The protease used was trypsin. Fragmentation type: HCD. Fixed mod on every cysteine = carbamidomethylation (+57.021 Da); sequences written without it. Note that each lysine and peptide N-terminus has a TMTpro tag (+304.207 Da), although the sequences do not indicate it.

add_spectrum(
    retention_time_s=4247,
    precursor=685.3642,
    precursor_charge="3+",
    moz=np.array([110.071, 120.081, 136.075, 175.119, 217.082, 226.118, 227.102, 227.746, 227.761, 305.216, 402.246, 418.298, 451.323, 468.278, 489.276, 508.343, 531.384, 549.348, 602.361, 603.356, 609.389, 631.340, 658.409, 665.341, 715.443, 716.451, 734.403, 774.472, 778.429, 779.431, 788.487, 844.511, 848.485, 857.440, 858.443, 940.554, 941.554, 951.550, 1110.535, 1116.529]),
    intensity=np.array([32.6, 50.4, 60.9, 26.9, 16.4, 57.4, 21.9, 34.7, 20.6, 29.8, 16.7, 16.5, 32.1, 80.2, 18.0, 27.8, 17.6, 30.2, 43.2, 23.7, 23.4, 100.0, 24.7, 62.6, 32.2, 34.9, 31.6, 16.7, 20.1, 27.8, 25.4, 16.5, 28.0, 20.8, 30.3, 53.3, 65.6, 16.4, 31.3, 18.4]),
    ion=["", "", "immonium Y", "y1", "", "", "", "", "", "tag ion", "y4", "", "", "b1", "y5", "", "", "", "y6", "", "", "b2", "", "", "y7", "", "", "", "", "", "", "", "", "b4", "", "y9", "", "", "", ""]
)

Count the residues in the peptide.
The peptide has 15 residues.

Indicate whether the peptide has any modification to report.
No, none to report.

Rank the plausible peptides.
YYPEQEPQLLSGIGR
Estimated confidence: 0.90
Next best: none

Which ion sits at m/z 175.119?
m/z 175.119 is y1: the last residue (R), charge 1+.

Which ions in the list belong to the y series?
y1, y4, y5, y6, y7 and y9.

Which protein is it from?
Trafficking protein particle complex subunit 12 (TRAPPC12, Q8WVT3), residues 574 to 588.